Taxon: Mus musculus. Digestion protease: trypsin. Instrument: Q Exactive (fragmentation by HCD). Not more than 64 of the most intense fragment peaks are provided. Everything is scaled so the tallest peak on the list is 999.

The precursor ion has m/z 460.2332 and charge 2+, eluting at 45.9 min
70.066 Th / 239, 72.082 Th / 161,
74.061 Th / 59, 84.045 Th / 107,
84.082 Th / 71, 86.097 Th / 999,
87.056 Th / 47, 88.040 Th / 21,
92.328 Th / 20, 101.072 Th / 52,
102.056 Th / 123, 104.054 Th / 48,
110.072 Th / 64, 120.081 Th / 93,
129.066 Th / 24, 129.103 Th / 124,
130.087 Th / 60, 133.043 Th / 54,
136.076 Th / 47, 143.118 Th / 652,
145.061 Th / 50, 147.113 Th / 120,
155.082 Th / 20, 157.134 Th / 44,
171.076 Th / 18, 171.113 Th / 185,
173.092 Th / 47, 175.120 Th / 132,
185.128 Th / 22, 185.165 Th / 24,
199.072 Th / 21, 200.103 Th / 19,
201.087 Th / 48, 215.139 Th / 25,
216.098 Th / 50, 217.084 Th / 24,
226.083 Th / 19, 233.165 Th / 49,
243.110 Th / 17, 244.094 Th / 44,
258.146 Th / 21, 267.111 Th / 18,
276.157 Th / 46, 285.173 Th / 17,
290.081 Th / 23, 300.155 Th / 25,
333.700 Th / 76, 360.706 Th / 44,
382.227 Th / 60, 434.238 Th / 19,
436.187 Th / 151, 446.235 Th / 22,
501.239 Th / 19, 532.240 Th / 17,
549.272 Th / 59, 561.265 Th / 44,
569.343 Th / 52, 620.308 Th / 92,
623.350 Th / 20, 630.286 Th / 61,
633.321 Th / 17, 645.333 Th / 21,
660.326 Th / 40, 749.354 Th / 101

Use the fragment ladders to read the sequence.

The precursor has m/z 460.2332 and charge 2+, which gives a neutral mass of 918.452 Da.

y ladder from the C-terminus, baseline water + proton = 19.018:
y1 147.113: +128.095 = K
y2 276.157: +129.044 = E
y3 436.187: +160.030 = C(+57.02)
y4 549.272: +113.085 = L/I
y5 620.308: +71.036 = A
y6 749.354: +129.046 = E
MH+ minus the last y ion: 170.11 = possibly A + V, or G + L/I (order not shown)

Here is the b series, read from the N-terminus and starting from a proton (1.007):
b2 171.113: +170.106 = possibly A + V, or G + L/I (order not shown)
b3 300.155: +129.042 = E

Combined: [170.106]EALC[+57.0215]EK. These steps give only the mass of each gap. Each L may be isoleucine.

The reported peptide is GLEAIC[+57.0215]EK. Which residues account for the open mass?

170.106 Da is GL, whose residues add up to 170.106.
Whole peptide: calculated 918.448 Da, measured 918.452.

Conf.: 0.99
Peaks accounted for: 86.097: immonium L/I | 143.118: a2 | 171.113: b2 | 436.187: y3 | 129.103: y1-H2O | 102.056: immonium E | 147.113: y1 | 84.045: immonium E-H2O | 749.354: y6 | 620.308: y5 | 84.082: immonium K-NH3 | 130.087: y1-NH3 | 549.272: y4 | 133.043: immonium C(cam) | 201.087: int. EA | 173.092: int. EA-CO | 276.157: y2 | 157.134: int. AI-CO | 300.155: b3 | 290.081: int. C[+57.0215]E | 185.128: int. AI | 258.146: y2-H2O | 532.240: y4-NH3